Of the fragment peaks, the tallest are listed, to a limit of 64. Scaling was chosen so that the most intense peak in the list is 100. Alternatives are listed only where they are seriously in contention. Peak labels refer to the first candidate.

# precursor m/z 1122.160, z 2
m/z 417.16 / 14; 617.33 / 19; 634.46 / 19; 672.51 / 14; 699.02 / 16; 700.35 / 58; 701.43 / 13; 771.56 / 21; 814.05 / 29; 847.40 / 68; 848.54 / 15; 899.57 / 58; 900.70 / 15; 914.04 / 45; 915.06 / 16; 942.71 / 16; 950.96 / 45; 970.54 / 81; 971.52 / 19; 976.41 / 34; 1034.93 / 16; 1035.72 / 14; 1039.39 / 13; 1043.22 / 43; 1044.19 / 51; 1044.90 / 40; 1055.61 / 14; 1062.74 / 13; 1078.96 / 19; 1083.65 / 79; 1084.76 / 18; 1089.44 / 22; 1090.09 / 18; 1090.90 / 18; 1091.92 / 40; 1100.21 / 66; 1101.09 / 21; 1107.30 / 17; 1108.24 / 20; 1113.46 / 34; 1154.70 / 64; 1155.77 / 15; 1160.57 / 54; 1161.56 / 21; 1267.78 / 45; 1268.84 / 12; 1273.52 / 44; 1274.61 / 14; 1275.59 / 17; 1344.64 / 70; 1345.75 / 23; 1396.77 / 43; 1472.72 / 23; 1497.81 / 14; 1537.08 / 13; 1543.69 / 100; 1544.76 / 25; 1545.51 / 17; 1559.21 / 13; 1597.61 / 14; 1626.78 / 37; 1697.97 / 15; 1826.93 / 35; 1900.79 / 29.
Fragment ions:
  417.16 y3 +LER
  617.33 y5 +AE
  847.40 y7 +TE
  976.41 y8 +E
  1089.44 y9 +I
  1160.57 y10 +A
  1273.52 y11 +L
  1344.64 y12 +A
  1472.72 y13 +Q
  1543.69 y14 +A
  950.96 y15^2 +K(+229.16)
  700.35 b2 +(+229.16)-LK(+229.16)
  771.56 b3 +A
  899.57 b4 +Q
  970.54 b5 +A
  1083.65 b6 +L
  1154.70 b7 +A
  1267.78 b8 +I
  634.46 b8^2
  1396.77 b9 +E
  699.02 b9^2
  1497.81 b10 +T
  1626.78 b11 +E
  814.05 b11^2
  1697.97 b12 +A
  1826.93 b13 +E
  914.04 b13^2
  672.51 a2
  1055.61 a6
  1113.46 precursor-18^2
  701.43 b2 iso1
  848.54 y7 iso1
  900.70 b4 iso1
  971.52 b5 iso1
  1084.76 b6 iso1
  1155.77 b7 iso1
  1161.56 y10 iso1
  1268.84 b8 iso1
  1274.61 y11 iso1
  1345.75 y12 iso1
  1544.76 y14 iso1
Putative peptide: (+229.16)-LK(+229.16)AQALAIETEAELER [0.99]
Mods: a TMT 6/10/11-plex tag on the N-terminus and a TMT 6/10/11-plex tag on K2
Chemical formula: C93[13C]8H173N23[15N]2O31
Theoretical neutral mass: 2242.2938 Da
Backbone bonds with an ion: 13 of 15
Source protein: Major vault protein (Mvp, Q9EQK5)
Position in protein: 746-761
Neutral mass: 2242.305 Da

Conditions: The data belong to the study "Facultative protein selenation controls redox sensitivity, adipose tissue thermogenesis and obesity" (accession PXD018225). The sample comes from Mus musculus. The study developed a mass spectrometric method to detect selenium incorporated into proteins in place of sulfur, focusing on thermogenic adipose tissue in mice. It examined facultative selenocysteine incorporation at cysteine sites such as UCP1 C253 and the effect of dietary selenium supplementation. Protein cleavage by trypsin. Which instrument and fragmentation? LTQ Orbitrap Velos and CID. Fragments were measured at unit resolution, so match them within 0.5 m/z.